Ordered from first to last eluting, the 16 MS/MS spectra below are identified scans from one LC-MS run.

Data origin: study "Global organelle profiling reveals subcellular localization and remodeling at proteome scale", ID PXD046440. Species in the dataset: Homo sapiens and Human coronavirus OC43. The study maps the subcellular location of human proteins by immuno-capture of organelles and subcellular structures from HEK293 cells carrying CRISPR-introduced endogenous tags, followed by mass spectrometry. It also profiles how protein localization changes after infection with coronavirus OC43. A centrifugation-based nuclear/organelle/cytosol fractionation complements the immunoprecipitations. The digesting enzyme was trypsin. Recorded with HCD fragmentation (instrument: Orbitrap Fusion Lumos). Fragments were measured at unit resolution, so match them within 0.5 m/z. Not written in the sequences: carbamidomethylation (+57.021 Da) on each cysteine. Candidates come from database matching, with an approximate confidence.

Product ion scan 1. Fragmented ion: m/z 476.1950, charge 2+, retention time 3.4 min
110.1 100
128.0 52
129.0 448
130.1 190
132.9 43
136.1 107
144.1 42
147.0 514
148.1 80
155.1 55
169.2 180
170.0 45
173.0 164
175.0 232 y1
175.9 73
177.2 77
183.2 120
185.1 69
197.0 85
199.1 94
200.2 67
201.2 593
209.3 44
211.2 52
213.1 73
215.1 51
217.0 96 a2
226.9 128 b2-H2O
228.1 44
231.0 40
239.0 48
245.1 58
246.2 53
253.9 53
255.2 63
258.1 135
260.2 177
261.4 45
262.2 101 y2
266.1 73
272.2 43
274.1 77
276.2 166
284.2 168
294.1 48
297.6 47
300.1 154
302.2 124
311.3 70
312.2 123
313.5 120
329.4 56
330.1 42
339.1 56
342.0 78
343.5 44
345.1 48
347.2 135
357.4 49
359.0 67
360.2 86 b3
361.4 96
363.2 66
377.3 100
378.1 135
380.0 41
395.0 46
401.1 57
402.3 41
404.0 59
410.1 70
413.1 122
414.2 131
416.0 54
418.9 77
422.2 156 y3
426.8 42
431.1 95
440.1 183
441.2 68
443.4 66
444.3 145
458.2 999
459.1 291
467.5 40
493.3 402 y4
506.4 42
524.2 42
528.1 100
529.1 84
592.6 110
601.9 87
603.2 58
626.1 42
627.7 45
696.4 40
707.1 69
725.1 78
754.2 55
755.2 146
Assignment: EDDVACSR (90%)

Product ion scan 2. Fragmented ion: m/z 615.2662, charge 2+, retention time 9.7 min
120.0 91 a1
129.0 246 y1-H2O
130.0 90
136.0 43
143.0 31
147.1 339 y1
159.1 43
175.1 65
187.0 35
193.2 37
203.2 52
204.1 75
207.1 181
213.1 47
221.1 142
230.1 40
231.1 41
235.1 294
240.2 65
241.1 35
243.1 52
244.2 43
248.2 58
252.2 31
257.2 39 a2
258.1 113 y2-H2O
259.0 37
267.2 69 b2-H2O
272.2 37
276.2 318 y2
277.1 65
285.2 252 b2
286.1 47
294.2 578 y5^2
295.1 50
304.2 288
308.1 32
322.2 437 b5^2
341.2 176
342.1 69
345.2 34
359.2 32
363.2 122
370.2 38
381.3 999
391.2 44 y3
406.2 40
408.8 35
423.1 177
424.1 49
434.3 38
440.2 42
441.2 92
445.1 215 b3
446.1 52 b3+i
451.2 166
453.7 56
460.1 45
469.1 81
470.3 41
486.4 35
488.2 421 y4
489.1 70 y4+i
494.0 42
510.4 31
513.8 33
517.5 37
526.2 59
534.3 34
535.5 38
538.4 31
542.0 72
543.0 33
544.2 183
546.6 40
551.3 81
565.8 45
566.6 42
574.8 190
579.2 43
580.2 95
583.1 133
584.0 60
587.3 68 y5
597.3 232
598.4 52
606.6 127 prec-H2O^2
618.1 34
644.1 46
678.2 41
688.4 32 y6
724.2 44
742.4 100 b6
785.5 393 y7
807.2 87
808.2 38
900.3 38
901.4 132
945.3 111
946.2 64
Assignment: M[Oxidation]HCPTVPDEK (99%)

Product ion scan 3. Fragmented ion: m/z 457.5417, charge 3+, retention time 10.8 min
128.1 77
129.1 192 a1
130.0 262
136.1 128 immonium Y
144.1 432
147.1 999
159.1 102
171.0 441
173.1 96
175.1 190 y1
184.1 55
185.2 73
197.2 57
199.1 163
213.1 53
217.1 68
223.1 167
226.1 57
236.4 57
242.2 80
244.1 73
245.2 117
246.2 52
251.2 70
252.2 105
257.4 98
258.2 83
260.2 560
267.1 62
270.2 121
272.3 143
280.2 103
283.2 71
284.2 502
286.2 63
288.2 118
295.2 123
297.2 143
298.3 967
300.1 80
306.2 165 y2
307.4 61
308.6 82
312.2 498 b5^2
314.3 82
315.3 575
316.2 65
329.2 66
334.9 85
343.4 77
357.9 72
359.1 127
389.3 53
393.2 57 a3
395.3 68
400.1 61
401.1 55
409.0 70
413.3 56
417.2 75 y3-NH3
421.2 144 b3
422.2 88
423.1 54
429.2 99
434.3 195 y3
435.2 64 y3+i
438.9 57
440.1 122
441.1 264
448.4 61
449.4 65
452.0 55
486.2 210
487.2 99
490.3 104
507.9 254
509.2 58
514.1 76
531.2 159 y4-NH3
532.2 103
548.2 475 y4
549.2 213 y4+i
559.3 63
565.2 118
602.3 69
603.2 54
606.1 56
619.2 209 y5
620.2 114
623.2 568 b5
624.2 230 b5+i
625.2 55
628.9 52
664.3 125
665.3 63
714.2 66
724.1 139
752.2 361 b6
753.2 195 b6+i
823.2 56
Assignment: RTYSDEANQMR (99%)

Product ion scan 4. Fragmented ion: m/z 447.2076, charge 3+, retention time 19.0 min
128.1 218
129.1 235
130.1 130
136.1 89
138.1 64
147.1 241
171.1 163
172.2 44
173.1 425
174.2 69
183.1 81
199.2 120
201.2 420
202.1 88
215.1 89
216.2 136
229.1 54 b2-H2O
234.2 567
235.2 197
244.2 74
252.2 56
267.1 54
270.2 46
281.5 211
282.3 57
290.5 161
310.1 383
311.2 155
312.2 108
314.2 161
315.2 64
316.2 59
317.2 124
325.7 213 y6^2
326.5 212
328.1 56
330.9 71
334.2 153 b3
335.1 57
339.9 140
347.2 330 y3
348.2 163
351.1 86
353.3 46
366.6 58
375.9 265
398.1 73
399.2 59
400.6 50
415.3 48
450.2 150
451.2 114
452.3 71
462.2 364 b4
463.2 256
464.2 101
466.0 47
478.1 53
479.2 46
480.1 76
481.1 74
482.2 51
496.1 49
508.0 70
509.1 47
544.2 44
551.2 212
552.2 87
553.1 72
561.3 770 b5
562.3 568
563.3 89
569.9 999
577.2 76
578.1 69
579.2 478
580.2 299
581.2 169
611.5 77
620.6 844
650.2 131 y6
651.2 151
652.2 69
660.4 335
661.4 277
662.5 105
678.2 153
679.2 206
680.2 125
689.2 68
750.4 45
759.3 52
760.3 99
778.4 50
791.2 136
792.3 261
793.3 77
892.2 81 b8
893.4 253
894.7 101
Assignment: FVSQVESDTGDR (90%)

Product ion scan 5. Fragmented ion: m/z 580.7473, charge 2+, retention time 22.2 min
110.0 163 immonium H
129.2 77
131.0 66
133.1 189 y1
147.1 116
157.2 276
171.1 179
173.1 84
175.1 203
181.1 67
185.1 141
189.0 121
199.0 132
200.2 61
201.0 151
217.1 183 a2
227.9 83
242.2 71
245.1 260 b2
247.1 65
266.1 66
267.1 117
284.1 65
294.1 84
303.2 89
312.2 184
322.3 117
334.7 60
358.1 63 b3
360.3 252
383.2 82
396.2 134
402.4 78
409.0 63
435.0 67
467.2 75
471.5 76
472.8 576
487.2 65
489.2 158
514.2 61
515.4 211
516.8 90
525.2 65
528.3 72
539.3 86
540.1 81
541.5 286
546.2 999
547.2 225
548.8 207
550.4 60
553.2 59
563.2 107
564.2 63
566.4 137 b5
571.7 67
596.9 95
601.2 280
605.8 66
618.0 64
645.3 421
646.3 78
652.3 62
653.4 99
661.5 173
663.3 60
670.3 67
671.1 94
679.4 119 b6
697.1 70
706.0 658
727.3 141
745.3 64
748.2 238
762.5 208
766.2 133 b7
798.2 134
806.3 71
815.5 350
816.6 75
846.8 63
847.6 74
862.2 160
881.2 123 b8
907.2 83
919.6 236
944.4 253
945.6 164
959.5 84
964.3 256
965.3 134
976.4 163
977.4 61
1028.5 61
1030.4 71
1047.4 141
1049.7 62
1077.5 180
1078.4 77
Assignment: DEIAHISDM[Oxidation]N (90%)

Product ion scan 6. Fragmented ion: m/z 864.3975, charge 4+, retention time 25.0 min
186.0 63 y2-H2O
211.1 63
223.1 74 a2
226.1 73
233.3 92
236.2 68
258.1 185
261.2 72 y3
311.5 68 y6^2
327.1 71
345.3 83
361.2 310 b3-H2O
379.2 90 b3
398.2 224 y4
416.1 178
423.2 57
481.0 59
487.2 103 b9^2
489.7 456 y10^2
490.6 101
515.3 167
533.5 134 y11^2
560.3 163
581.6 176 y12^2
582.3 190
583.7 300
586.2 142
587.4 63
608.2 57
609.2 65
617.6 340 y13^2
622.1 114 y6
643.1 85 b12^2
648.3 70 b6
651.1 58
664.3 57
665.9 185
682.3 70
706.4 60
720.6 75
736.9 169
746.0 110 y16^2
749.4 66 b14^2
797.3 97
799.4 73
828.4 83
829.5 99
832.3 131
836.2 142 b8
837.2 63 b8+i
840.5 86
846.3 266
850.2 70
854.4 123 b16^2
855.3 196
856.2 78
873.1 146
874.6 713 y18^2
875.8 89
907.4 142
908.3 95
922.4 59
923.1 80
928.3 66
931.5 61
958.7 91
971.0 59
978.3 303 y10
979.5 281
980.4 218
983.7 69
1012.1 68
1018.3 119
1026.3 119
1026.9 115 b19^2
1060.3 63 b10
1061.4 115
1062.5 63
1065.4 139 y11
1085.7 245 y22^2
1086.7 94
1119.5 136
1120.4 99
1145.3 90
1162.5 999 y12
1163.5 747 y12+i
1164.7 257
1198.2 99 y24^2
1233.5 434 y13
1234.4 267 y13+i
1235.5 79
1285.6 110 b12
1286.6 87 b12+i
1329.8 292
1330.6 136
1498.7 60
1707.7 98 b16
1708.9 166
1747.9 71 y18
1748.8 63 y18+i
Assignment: YSQPATSTHSPQPDPLPCSAVAPSPGSDSHHGGK (99%)

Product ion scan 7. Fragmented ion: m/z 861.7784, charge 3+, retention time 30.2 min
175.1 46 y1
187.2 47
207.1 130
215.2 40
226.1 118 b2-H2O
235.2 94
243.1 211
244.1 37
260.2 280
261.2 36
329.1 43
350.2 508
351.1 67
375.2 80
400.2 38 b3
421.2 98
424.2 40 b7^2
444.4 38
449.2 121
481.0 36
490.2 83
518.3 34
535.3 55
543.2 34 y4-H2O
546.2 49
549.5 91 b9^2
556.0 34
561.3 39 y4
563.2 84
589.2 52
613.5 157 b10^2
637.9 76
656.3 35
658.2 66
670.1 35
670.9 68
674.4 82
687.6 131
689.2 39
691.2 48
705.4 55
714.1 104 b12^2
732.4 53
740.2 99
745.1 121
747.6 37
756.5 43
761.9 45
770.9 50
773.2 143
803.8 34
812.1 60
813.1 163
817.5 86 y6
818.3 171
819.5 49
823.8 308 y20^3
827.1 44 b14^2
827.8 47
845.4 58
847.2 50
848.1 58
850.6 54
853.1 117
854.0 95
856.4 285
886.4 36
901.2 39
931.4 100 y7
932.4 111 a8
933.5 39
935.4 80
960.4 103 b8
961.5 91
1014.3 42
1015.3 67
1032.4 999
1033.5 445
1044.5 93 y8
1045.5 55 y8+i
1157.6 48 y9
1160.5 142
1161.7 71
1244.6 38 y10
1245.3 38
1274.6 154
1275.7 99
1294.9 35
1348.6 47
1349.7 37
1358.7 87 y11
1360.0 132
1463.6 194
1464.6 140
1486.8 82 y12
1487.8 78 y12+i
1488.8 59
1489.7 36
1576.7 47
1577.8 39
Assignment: DQRPVNHLHQNSLLNQQTWVR (99%)

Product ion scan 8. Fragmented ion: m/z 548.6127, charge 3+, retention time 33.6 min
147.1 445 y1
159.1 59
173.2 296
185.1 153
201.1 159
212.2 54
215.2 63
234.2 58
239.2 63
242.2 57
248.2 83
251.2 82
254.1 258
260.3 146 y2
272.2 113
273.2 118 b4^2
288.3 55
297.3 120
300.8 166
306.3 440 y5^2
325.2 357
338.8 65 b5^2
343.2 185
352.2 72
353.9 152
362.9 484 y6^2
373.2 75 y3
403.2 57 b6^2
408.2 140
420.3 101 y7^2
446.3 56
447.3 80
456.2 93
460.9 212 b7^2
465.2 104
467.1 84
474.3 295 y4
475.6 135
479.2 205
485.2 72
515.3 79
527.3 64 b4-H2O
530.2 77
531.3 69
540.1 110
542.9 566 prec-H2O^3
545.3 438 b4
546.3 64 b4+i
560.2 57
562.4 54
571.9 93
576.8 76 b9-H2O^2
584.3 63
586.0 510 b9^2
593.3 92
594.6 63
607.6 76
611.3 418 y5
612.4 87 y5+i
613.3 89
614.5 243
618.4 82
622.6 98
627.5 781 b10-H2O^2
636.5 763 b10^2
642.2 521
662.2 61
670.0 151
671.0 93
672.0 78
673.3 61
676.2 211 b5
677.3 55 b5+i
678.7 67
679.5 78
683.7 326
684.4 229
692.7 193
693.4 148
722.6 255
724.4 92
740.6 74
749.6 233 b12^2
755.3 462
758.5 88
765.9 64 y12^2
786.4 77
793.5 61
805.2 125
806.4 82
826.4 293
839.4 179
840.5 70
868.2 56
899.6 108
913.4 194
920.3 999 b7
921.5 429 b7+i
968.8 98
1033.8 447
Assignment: IRCDMEDIHTLLK (99%)

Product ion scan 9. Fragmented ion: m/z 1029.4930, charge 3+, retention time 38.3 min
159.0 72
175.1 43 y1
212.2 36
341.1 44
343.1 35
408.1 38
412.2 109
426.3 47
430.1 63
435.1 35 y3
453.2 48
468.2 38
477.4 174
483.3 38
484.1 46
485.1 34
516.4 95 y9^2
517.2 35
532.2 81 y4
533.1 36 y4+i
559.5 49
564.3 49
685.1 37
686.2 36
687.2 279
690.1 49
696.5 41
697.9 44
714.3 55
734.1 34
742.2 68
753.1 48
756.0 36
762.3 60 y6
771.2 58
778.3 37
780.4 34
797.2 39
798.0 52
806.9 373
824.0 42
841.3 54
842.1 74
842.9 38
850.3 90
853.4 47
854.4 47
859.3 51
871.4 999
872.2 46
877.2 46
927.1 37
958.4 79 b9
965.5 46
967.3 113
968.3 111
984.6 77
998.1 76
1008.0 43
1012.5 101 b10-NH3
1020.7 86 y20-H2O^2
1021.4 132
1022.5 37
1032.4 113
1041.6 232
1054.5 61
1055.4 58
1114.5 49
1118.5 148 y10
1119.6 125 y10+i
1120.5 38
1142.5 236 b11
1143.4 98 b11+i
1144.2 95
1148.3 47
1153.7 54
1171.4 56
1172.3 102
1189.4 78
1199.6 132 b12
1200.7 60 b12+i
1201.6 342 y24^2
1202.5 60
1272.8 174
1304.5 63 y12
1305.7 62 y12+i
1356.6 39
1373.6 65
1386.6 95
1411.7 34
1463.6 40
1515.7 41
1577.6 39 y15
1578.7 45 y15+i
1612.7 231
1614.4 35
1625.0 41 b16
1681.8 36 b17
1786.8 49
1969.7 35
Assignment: RTLNAEGTDALGPNVDGTSVSPGDTEPM[Oxidation]IR (98%)

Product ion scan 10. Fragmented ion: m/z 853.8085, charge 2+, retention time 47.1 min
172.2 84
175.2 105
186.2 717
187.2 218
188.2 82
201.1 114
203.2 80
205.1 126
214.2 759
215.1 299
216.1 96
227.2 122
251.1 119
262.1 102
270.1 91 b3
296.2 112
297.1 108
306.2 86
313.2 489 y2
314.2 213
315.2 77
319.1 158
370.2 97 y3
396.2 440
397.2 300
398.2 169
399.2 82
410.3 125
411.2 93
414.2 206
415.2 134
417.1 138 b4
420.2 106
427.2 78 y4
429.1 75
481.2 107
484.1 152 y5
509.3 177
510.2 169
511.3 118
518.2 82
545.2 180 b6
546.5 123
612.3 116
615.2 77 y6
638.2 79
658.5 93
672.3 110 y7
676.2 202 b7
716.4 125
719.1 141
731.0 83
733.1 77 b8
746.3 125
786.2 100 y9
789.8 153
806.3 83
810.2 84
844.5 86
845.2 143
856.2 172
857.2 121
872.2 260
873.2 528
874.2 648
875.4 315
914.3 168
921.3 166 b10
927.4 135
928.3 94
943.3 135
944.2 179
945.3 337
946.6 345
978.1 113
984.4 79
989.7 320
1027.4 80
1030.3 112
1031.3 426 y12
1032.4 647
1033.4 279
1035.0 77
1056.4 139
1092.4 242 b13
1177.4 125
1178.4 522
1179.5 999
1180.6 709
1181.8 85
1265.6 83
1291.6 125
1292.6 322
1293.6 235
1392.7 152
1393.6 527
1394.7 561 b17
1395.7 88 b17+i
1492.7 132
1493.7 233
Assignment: DPGM[Oxidation]GAMGGMGGGMGGGM[Oxidation]F (90%)

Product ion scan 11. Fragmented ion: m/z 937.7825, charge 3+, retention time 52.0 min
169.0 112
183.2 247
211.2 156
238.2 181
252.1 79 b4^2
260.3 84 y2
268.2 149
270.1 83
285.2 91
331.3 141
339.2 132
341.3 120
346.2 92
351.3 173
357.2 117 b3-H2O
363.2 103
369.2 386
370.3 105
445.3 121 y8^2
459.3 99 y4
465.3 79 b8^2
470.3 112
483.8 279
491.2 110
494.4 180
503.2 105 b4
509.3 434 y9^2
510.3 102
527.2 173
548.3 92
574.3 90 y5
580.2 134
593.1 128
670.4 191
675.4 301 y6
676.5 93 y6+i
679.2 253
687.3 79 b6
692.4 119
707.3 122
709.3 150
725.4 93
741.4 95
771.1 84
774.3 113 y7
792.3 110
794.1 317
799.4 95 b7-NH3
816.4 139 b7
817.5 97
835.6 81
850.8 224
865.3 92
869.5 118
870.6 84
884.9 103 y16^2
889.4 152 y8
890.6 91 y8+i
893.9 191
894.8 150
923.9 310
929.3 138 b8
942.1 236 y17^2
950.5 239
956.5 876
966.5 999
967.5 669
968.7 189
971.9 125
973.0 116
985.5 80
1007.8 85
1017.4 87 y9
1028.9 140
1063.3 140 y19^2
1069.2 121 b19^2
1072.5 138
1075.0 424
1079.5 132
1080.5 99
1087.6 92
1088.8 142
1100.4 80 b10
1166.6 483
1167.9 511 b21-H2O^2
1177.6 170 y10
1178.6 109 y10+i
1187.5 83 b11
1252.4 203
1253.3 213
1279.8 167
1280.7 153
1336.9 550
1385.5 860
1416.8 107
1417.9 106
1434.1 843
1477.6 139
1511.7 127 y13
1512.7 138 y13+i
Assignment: LM[Oxidation]NQLAELNGSIGNYCQDVTDAQIK (90%)

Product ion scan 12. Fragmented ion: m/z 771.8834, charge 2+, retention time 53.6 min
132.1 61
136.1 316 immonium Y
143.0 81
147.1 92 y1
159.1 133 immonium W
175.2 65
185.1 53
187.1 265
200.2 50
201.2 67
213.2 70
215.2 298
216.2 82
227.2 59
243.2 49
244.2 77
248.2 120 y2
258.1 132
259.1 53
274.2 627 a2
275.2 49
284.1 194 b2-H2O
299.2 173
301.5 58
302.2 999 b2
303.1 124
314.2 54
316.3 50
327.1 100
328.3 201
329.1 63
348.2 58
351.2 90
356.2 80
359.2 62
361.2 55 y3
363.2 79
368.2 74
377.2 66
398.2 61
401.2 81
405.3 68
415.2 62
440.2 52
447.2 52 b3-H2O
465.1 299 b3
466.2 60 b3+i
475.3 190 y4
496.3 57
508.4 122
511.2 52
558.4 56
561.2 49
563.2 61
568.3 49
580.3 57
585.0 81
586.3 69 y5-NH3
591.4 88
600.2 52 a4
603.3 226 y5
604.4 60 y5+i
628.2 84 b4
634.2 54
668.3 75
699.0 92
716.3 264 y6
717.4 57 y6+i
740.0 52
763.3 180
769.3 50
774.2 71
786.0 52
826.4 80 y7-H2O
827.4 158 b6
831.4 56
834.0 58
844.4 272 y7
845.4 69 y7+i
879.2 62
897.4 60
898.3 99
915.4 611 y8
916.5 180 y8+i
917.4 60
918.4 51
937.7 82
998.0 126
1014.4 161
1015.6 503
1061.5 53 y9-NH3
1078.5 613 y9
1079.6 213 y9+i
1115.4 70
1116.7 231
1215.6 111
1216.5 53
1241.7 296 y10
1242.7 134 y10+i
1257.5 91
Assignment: DWYYAQLQNLTK (99%)

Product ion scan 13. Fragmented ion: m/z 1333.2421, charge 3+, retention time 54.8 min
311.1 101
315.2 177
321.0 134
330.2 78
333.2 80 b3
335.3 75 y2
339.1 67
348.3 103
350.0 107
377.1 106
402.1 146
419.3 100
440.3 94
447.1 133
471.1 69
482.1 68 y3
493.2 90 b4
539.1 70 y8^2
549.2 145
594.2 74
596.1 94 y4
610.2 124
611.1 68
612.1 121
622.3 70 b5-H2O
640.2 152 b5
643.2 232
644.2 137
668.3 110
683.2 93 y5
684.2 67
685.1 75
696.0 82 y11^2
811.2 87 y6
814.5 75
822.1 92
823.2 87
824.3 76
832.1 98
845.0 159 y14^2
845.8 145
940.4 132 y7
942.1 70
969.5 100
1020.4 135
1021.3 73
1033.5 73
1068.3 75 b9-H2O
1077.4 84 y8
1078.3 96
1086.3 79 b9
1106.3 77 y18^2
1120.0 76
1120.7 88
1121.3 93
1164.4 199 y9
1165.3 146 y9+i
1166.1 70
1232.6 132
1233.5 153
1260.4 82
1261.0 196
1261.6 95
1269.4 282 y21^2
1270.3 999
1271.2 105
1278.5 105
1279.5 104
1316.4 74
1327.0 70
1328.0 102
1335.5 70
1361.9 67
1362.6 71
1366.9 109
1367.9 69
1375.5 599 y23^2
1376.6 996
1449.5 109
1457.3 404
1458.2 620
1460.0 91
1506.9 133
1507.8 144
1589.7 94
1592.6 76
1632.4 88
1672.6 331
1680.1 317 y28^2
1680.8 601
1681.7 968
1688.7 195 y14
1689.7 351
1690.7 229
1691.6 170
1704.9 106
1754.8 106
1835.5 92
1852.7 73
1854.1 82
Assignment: ATCCFPSYVYPDPTQEETYPSNILSHEQSNFCR (99%)

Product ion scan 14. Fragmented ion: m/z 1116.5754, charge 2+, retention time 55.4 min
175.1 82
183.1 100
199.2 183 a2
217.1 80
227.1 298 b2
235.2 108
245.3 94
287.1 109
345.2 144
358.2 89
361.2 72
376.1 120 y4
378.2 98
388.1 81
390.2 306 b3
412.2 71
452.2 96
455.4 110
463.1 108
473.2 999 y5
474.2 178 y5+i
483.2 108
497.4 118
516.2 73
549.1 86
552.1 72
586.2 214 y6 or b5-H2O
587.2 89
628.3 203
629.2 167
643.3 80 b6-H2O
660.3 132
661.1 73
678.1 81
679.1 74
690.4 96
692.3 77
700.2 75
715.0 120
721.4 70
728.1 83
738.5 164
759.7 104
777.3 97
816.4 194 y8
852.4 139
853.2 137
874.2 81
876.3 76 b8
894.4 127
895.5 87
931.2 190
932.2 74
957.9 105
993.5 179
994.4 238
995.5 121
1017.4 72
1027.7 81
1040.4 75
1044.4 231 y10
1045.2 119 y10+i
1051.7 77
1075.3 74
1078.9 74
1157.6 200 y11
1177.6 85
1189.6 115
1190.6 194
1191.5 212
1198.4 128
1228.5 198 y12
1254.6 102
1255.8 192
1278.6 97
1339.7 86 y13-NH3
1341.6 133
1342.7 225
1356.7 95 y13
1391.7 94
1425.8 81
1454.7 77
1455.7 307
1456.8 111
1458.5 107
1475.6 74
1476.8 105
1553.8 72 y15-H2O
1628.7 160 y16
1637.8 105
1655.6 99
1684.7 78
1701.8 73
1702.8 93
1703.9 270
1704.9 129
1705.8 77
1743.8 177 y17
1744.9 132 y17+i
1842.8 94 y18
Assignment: IIYVDGNTQALLDTELPGGDK (99%)

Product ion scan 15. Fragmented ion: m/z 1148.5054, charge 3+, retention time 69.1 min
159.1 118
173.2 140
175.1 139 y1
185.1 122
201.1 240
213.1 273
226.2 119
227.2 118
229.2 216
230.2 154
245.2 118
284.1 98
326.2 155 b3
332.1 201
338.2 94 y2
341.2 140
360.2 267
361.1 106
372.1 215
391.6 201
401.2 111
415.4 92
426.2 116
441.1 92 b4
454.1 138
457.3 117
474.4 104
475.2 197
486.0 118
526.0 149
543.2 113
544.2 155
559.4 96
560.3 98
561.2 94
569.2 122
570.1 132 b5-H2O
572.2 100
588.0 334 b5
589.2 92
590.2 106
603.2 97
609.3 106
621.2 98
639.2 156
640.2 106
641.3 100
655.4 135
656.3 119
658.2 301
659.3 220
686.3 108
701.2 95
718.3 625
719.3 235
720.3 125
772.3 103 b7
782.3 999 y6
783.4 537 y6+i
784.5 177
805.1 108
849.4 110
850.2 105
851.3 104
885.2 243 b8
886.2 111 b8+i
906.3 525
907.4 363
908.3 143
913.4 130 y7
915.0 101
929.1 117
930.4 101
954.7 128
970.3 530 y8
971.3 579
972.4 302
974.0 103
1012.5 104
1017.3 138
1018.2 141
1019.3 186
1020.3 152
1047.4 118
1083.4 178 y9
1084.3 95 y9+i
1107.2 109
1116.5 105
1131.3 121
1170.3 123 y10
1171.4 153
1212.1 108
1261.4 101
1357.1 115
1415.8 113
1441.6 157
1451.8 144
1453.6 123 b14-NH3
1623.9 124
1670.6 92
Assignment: DLPDFPSINMDPAGLDDEDDTSIGMPSLM[Oxidation]YR (90%)

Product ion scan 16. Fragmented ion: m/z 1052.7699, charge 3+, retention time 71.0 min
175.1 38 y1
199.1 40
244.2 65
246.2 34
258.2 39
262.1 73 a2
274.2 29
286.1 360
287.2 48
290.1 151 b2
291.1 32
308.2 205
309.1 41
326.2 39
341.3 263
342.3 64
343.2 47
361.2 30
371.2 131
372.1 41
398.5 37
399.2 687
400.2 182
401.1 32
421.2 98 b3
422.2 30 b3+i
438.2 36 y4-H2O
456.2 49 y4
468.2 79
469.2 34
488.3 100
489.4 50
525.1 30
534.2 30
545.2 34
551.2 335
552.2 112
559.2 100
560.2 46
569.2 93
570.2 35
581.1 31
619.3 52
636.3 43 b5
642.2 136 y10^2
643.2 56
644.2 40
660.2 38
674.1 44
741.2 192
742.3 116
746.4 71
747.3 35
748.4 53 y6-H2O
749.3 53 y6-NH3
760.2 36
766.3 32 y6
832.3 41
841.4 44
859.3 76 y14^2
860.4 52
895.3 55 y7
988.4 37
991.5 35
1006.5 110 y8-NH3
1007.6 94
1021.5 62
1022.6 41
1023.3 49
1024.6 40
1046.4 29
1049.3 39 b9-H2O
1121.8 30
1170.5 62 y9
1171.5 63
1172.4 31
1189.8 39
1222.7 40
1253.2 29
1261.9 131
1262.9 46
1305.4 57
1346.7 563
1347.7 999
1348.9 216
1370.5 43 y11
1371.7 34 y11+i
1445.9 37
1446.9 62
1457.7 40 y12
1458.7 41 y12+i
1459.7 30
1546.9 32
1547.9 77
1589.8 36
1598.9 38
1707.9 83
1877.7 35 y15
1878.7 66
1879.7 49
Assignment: CEMQSPSSCLVCEMSSLFQEFYSGHR (90%)